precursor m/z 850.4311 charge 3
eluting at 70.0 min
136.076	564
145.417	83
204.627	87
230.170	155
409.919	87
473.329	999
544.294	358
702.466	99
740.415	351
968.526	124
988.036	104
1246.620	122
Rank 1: (+229.16)-DGAAPVLDYDYYGAYNVPK(+229.16), probability 0.90
PTMs: a TMT 6/10/11-plex tag on the N-terminus and a TMT 6/10/11-plex tag on K19
Calculated mass: 2548.2892 Da
Precursor mass error: -6.9 ppm
Matched intensity: 85%
Cleavages seen: 5 of 18
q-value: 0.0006
Source protein: Sarcosine dehydrogenase, mitochondrial isoform X1 (sardh, A0AC58GJ37)
Residues: 511-529
Stretches of unproven order: D1-A4, P5-V6, L7-D8, Y9-D10, Y11-V17, P18-K19
Fragment matches:
imm(Y)	136.076
whole tag	230.170
y2	473.329
b4	544.294
b6	740.415
b8	968.526
b10	1246.620

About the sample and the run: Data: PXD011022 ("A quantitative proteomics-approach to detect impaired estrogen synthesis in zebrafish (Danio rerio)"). In terms of species, the sample is from Danio rerio. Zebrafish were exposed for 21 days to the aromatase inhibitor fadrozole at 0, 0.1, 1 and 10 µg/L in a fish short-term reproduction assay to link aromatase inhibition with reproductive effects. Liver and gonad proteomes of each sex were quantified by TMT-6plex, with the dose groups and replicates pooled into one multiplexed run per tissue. Recorded for this sample: material: liver; time: 21 days exposure. Enzyme used for proteolysis: trypsin. Acquired on Q Exactive.